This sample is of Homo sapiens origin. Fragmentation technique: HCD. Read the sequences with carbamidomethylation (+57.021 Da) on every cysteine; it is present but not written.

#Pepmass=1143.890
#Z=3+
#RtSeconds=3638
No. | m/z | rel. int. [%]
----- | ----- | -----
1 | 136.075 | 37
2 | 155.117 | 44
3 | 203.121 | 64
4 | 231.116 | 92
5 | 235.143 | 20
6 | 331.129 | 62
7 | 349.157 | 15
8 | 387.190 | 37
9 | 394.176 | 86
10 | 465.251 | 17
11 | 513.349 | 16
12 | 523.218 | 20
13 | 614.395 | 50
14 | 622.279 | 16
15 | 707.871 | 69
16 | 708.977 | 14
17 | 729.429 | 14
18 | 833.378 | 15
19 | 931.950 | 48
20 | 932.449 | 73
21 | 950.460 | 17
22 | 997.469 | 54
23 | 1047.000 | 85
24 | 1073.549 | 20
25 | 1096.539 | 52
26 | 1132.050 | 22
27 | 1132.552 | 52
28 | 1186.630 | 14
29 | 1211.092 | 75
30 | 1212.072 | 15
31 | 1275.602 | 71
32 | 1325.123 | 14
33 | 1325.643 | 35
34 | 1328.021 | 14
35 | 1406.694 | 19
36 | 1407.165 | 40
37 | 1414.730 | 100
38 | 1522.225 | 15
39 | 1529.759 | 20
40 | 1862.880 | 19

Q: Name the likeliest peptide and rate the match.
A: NEKVM[+15.9949]YVEGTAVVMGFEDPMLQTDDTPIKR (confidence 90%)

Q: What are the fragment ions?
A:
513.349 y4+
614.395 y5+
729.429 y6+
1073.549 y9+
1186.630 y10+
1414.730 y12+
707.871 y12++
1529.759 y13+
1862.880 y16+
931.950 y16++
997.469 y17++
1047.000 y18++
1096.539 y19++
1132.050 y20++
1211.092 y22++
1275.602 y23++
1325.123 y24++
1406.694 y25++
203.121 internal-VM-CO
231.116 internal-VM
136.075 Y immonium
932.449 y16++ 13C
1132.552 y20++ 13C

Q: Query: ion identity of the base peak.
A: m/z 1414.730 is due to y12+, that is, the last 12 residues (PMLQTDDTPIKR), charge 1+.

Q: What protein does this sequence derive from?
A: Ubiquitin carboxyl-terminal hydrolase MINDY-3 (MINDY3, Q9H8M7), residues 394 to 423.